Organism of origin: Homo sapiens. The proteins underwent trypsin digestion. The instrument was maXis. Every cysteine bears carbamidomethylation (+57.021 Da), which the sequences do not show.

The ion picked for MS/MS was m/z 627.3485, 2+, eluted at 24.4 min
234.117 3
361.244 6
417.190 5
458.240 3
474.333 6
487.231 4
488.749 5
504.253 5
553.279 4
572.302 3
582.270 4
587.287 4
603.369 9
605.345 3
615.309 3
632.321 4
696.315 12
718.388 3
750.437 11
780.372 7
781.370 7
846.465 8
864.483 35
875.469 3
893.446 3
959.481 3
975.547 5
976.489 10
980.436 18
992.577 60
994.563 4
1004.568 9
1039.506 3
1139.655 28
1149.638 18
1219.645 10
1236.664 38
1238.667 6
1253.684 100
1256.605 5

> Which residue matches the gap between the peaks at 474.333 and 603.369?
The distance between the peaks is 129.036, which fits the residue mass of glutamate (E), 129.043.

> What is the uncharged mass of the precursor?
It comes to 1252.682 Da, via (m/z − 1.00728) × 2.

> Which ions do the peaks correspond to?
361.244: y3
474.333: y4
487.231: b4-NH3
488.749: b8-H2O++
504.253: b4
603.369: y5
750.437: y6
780.372: b6
781.370: b6 13C
846.465: y7-H2O
864.483: y7
893.446: b7
975.547: y8-NH3
976.489: b8-H2O
992.577: y8
1139.655: y9
1253.684: p

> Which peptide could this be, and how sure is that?
1. NFKNFEITIK (0.99)